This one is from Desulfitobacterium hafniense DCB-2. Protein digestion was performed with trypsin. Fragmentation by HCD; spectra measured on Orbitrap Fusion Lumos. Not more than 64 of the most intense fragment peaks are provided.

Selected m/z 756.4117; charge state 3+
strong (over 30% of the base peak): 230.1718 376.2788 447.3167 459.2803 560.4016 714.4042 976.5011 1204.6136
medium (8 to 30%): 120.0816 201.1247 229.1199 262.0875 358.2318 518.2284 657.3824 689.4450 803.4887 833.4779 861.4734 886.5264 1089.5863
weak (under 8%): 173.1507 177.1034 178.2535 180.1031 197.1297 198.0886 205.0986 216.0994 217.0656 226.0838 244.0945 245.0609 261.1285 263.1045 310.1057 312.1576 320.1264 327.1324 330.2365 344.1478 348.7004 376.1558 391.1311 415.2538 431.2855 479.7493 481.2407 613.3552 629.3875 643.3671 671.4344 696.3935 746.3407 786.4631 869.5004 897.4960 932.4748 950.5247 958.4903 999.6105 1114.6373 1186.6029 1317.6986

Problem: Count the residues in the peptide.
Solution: 16 residues in total.

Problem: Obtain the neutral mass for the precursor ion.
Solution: 2266.213 Da = 3 × (m/z − 1.00728).

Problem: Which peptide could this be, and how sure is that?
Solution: [+229.1629]-QTPTGFDIDLM[+15.9949]NEIAK[+229.1629] (secure)

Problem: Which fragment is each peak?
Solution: {"imm. F": 120.0816, "int(GF-CO)": 177.1034, "int(DI-CO)": 201.1247, "int(GF)": 205.0986, "int(NE-CO)": 216.0994, "int(NE-H2O)": 226.0838, "int(DI)": 229.1199, "tag ion": 230.1718, "int(NE)": 244.0945, "int(LM[+15.9949])": 261.1285, "int(M[+15.9949]N)": 262.0875, "int(FD)": 263.1045, "int(GFD)": 320.1264, "a1": 330.2365, "int(DID)": 344.1478, "b1": 358.2318, "int(DLM[+15.9949])": 376.1558, "y1": 376.2788, "int(M[+15.9949]NE)": 391.1311, "a2": 431.2855, "y2": 447.3167, "b2": 459.2803, "int(PTGFD)": 518.2284, "y3": 560.4016, "a4": 629.3875, "b4": 657.3824, "y4-H2O": 671.4344, "y4": 689.4450, "b5-H2O": 696.3935, "b5": 714.4042, "y5-NH3": 786.4631, "y5": 803.4887, "a6": 833.4779, "b6": 861.4734, "y6-CH4SO": 886.5264, "y6": 950.5247, "b7-H2O": 958.4903, "b7": 976.5011, "y7-CH4SO": 999.6105, "b8": 1089.5863, "y8-CH4SO": 1114.6373, "b9-H2O": 1186.6029, "b9": 1204.6136, "b10": 1317.6986}

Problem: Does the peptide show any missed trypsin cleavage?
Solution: The peptide contains none.

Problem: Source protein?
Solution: Extracellular solute-binding protein family 3 (Dhaf_4752, B8FYZ5), residues 66 to 81.